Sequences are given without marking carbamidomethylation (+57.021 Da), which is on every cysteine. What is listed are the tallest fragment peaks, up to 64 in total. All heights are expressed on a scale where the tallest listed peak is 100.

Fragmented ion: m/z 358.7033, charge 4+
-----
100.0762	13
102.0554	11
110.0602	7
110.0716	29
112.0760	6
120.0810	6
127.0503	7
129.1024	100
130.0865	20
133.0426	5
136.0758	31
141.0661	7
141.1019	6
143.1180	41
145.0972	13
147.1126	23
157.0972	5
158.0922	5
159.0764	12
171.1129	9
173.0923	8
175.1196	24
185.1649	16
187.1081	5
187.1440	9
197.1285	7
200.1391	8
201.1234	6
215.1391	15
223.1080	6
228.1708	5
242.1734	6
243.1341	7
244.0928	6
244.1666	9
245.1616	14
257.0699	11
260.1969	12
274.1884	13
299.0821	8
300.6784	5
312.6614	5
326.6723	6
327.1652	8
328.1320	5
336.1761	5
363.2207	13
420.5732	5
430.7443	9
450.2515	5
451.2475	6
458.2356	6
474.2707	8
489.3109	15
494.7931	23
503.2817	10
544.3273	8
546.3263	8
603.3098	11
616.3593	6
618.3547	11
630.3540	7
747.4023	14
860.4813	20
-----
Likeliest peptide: ATGDVKLEESKVR (high, 90%)
PTMs: none
Molecular formula: C60H106N18O22
Calculated monoisotopic mass: 1430.7729 Da
Backbone bonds with an ion: 9 of 12
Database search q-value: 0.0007
Protein: Complement C4 (LOC106573398, A0ABM3EVL7)
Interpreted peaks:
-----
100.0762	13 "n/a"
102.0554	11 "immonium E"
110.0602	7 "n/a"
110.0716	29 "n/a"
112.0760	6 "n/a"
120.0810	6 "n/a"
127.0503	7 "n/a"
129.1024	100 "n/a"
130.0865	20 "n/a"
133.0426	5 "n/a"
136.0758	31 "n/a"
141.0661	7 "n/a"
141.1019	6 "n/a"
143.1180	41 "n/a"
145.0972	13 "a2"
147.1126	23 "n/a"
157.0972	5 "n/a"
158.0922	5 "y1-NH3"
159.0764	12 "n/a"
171.1129	9 "n/a"
173.0923	8 "b2"
175.1196	24 "y1"
185.1649	16 "n/a"
187.1081	5 "n/a"
187.1440	9 "n/a"
197.1285	7 "n/a"
200.1391	8 "n/a"
201.1234	6 "n/a"
215.1391	15 "n/a"
223.1080	6 "n/a"
228.1708	5 "n/a"
242.1734	6 "n/a"
243.1341	7 "n/a"
244.0928	6 "n/a"
244.1666	9 "n/a"
245.1616	14 "y4++"
257.0699	11 "n/a"
260.1969	12 "n/a"
274.1884	13 "y2"
299.0821	8 "n/a"
300.6784	5 "y5-H2O++"
312.6614	5 "n/a"
326.6723	6 "n/a"
327.1652	8 "n/a"
328.1320	5 "n/a"
336.1761	5 "n/a"
363.2207	13 "y9+++"
420.5732	5 "y11+++"
430.7443	9 "y7++"
450.2515	5 "n/a"
451.2475	6 "n/a"
458.2356	6 "n/a"
474.2707	8 "n/a"
489.3109	15 "y4"
494.7931	23 "y8++"
503.2817	10 "n/a"
544.3273	8 "y9++"
546.3263	8 "n/a"
603.3098	11 "n/a"
616.3593	6 "n/a"
618.3547	11 "y5"
630.3540	7 "y11++"
747.4023	14 "y6"
860.4813	20 "y7"
-----

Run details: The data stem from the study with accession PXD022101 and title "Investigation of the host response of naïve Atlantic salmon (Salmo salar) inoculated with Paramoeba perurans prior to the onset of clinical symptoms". Sample: Salmo salar. Sample details: material: blood serum. The protease used was trypsin. Setup: Q Exactive, HCD.